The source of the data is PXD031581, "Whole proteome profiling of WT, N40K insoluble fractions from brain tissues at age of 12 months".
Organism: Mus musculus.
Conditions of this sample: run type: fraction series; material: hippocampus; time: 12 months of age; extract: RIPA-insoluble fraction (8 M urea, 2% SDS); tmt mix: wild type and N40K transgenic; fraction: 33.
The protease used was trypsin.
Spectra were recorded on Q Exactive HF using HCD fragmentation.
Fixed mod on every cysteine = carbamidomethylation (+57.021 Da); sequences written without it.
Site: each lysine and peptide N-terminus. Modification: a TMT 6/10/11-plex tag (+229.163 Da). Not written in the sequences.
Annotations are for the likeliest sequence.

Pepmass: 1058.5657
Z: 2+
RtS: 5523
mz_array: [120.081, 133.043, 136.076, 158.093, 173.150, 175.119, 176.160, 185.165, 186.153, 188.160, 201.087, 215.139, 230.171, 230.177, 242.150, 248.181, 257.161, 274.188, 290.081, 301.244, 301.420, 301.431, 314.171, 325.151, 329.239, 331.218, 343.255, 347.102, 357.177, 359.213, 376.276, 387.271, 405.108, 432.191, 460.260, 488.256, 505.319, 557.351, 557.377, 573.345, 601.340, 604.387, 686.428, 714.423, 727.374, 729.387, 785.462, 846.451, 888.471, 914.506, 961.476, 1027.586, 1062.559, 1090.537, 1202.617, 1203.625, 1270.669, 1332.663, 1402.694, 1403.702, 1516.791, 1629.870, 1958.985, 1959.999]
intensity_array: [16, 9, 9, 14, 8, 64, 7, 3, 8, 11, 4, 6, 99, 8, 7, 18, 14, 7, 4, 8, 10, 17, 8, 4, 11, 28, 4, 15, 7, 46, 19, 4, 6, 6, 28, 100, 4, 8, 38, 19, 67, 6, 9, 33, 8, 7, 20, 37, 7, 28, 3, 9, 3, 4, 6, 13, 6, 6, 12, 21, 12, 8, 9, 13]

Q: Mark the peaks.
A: [(133.043, "imm. C(cam)"), (158.093, "y1-NH3"), (175.119, "y1"), (201.087, "internal AE"), (230.171, "cleaved tag"), (242.150, "internal LQ"), (257.161, "y2-NH3"), (274.188, "y2"), (290.081, "internal CE"), (314.171, "internal IAE"), (331.218, "a1"), (347.102, "internal CEG"), (357.177, "internal LQD"), (359.213, "b1"), (387.271, "y3"), (405.108, "internal DCE"), (460.260, "a2"), (488.256, "b2"), (557.377, "y5"), (573.345, "a3"), (601.340, "b3"), (686.428, "a4"), (714.423, "b4"), (785.462, "b5"), (846.451, "y7"), (914.506, "b6"), (961.476, "y8"), (1027.586, "b7"), (1202.617, "y10"), (1270.669, "b9"), (1402.694, "y12")]

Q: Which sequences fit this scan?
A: EELIAELQDCEGLIVR, secure

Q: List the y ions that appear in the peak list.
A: y1, y2, y3, y5, y7, y8, y10 and y12.

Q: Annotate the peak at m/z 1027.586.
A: m/z 1027.586 is identified as b7, representing the first 7 residues (EELIAEL), charge 1+.